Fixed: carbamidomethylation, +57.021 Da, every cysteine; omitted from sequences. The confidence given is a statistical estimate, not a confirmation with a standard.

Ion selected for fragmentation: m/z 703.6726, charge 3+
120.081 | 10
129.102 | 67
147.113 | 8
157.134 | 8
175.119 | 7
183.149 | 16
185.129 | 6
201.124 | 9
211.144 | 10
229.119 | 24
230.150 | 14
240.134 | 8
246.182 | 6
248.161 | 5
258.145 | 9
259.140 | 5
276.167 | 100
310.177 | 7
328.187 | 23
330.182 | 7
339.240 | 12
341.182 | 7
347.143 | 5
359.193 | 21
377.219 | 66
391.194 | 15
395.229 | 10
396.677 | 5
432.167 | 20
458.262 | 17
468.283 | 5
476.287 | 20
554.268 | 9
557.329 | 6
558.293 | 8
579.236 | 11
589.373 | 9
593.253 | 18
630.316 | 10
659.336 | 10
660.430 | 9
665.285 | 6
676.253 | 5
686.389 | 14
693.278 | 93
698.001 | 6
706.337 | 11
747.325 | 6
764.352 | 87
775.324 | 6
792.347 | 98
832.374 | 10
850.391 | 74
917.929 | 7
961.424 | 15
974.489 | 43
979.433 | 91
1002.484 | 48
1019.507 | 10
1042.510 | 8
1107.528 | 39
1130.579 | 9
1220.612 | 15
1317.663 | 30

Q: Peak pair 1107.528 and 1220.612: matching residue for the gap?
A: Here the gap is 113.084, a match for leucine or isoleucine (L/I) with its residue mass of 113.084.

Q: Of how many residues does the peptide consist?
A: Its length is 18 residues.

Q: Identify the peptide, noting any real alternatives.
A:
1. RCDFNVPLKEGSISDDTR: 0.99

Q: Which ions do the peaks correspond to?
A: 175.119: y1 | 276.167: y2 | 391.194: y3 | 593.253: y5 | 706.337: y6 | 850.391: y8 | 979.433: y9 | 1107.528: y10 | 554.268: y10^2 | 1220.612: y11 | 1317.663: y12 | 659.336: y12^2 | 432.167: b3 | 579.236: b4 | 693.278: b5 | 347.143: b5^2 | 792.347: b6 | 396.677: b6^2 | 1002.484: b8 | 1130.579: b9 | 630.316: b10^2 | 259.140: y2-NH3 | 832.374: y8-H2O | 961.424: y9-H2O | 676.253: b5-NH3 | 775.324: b6-NH3 | 665.285: a5 | 764.352: a6 | 974.489: a8 | 698.001: p-NH3^3 | 183.149: int. PL-CO | 201.124: int. SI | 211.144: int. PL | 230.150: int. KE-CO | 240.134: int. KE-H2O | 258.145: int. KE | 339.240: int. PLK | 468.283: int. PLKE | 120.081: immonium F

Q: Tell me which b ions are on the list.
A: b3, b4, b5, b6, b8, b9 and b10.

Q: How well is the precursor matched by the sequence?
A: Calculated m/z 703.6725 implies an error of +0.1 ppm.